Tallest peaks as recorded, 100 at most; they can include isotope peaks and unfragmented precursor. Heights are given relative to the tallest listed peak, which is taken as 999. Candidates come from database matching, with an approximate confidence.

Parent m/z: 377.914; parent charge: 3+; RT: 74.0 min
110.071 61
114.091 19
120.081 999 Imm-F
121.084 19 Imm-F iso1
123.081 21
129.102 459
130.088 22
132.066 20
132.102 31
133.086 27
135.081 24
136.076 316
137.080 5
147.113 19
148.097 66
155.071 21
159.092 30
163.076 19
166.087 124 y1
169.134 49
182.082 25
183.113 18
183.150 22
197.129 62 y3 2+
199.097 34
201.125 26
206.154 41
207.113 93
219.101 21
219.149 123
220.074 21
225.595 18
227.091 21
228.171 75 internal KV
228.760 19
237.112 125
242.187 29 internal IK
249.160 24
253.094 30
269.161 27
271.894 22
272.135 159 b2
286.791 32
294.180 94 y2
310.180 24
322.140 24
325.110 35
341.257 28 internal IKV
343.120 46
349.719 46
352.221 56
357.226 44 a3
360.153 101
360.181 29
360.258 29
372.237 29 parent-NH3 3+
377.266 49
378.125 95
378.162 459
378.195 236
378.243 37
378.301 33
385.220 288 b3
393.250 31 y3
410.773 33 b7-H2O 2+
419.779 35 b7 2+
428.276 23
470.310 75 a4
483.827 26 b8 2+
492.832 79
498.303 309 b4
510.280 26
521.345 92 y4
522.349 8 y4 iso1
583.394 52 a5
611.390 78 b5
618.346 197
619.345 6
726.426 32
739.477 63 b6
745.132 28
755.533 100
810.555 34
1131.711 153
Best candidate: RDLLIKVKF
Probability: 99%
PTMs: none; Intensity explained: 41%; From protein: GPI alpha-1,4-mannosyltransferase I, stabilizing subunit (PIGX, Q8TBF5); Protein's organism: Homo sapiens; Observed mass: 1130.720 Da; Order taken from the database: R1-D2

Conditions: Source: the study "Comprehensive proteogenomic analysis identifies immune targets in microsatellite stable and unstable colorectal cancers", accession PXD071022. Taxonomy: Homo sapiens. The sample: material: primary tumor tissue (large intestine); clinical group: colorectal adenocarcinoma; extract: HLA class I peptides (W6/32 immunoprecipitation). Digestion protocol: none (no protease). Spectrometer: Orbitrap Ascend.